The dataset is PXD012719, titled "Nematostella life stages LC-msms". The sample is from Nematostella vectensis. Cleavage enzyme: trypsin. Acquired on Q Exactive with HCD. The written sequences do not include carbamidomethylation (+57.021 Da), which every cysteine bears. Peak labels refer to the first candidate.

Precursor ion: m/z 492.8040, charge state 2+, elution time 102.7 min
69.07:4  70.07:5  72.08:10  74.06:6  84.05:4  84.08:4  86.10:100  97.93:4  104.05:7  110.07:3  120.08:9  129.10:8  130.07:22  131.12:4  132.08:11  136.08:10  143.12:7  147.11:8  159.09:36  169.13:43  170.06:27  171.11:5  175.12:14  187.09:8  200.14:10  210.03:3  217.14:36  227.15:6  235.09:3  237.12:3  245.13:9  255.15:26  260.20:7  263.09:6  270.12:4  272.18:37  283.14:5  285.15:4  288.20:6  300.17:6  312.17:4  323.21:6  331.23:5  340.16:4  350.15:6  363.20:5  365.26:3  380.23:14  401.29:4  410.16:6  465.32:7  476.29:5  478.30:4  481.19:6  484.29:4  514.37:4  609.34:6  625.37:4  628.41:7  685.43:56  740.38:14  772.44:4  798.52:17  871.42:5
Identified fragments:
- 175.12: y1
- 288.20: y2
- 401.29: y3
- 514.37: y4
- 628.41: y5
- 685.43: y6
- 798.52: y7
- 300.17: b2
- 272.18: a2
- 484.29: precursor-NH3^2+
- 285.15: LGN internal
- 86.10: Imm-L/I
- 159.09: Imm-W
Top hit: WLGNLLIR
Match probability: 99%
Mods: none | Precursor error: +1.8 ppm | Intensity explained: 40% | Backbone bonds with an ion: 7 of 7 | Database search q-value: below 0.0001 | Source protein: All-trans-retinol 13,14-reductase (NEMVEDRAFT_v1g183264, A7RY06) | Residues: 235-242 | Observed mass: 983.593 Da | Stretches of unproven order: none
Apparently also in the isolation window: IMMMFALK, 2+, precursor 492.76. Ions: y1 147.11, b2 245.13, y2 260.20, y3 331.23, y4 478.30, y5 609.34, y6 740.38, y7 871.42